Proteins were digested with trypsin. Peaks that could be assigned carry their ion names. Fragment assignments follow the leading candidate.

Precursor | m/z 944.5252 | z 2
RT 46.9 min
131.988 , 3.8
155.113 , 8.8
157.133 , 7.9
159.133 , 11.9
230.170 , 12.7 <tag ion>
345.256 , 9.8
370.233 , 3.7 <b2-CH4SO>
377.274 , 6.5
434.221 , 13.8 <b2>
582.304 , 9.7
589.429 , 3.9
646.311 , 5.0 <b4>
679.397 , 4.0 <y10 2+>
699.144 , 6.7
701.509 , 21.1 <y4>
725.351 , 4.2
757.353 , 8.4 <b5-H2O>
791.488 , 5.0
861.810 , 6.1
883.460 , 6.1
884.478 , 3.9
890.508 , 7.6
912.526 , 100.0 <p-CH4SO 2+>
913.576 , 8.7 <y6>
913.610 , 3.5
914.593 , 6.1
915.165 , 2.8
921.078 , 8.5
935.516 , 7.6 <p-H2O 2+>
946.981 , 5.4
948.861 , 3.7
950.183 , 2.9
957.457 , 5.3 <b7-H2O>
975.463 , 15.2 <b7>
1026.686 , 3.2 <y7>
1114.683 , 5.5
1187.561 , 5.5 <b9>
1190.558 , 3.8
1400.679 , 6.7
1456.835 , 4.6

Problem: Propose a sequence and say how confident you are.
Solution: {"[TMT6plex]-GM[Oxidation]PDESIPDLVLK[TMT6plex]": "99%"}

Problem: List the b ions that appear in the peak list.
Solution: b2, b4, b7 and b9.

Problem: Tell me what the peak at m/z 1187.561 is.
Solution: The peak at m/z 1187.561 comes from b9, that is, the first 9 residues (GMPDESIPD), charge 1+.